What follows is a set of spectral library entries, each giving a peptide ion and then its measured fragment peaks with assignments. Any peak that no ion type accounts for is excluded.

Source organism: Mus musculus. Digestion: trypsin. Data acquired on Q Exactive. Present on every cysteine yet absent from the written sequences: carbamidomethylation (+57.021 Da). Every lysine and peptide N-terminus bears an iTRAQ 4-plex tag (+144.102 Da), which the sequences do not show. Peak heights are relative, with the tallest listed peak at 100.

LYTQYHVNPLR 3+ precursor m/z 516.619
101.071	4.9 imm(Q)
110.071	100.0 imm(H)
136.076	49.5 imm(Y)
145.109	19.9 whole tag
158.093	7.5 y1-NH3
175.119	49.3 y1
183.149	6.1 int PL-CO
209.140	8.3 int HV-CO
211.144	5.0 int PL
212.103	4.2 int NP
214.119	4.1 int VN
230.114	4.8 int TQ
230.198	6.8 a1
237.135	5.1 int HV
258.193	15.4 b1
271.177	3.8 y2-NH3
273.135	6.3 int YH-CO
288.203	2.7 y2
301.130	5.8 int YH
325.187	3.6 int NPL
351.179	3.9 int HVN
368.228	17.3 y3-NH3
375.166	3.1 int YTQ-H2O
385.256	32.2 y3
393.177	3.7 int YTQ
421.257	12.7 b2
475.747	14.9 b6++
481.290	2.6 y4-H2O
482.272	20.3 y4-NH3
494.311	2.8 a3
499.299	73.9 y4
504.294	28.4 b3-H2O
522.305	16.1 b3
525.281	3.6 b7++
564.302	3.7 y9++
582.303	11.5 b8++
598.368	81.9 y5
622.369	9.9 a4
632.354	19.2 b4-H2O
650.364	57.7 b4
718.402	3.5 y6-NH3
735.427	38.4 y6
774.428	10.6 prec++
785.433	10.6 a5
796.404	3.3 b5-NH3
813.428	30.4 b5
898.491	16.4 y7
1026.551	5.2 y8
1127.597	5.1 y9
Certainty: 99%

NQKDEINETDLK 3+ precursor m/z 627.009
145.108	22.8 whole tag
216.098	3.0 int NE-CO
226.082	2.6 int NE-H2O
231.157	3.2 a1
243.133	2.4 int EI
244.093	5.9 int NE
259.152	13.8 b1
291.215	62.7 y1
330.207	6.1 b3++
379.207	2.9 b4-NH3++
387.721	100.0 b4++
404.299	88.7 y2
443.730	2.2 b5-NH3++
452.242	84.3 b5++
508.784	10.8 b6++
516.286	2.7 int QKD
519.326	17.8 y3
557.293	4.1 b7-NH3++
565.806	25.1 b7++
602.367	2.4 y4-H2O
620.373	18.9 y4
621.004	3.7 prec-H2O+++
621.329	5.9 prec-NH3+++
621.817	2.3 b8-NH3++
630.331	24.2 b8++
659.409	3.7 b3
729.853	3.9 b10-NH3++
731.405	7.6 y5-H2O
738.363	5.1 b10++
749.417	9.5 y5
774.435	16.3 b4
845.452	3.3 y6-H2O
846.435	4.2 y6-NH3
863.460	15.6 y6
903.479	15.7 b5
976.543	2.3 y7
1016.565	2.7 b6
1087.570	2.8 y8-H2O
1105.581	2.4 y8
1130.599	2.5 b7
Certainty: 99%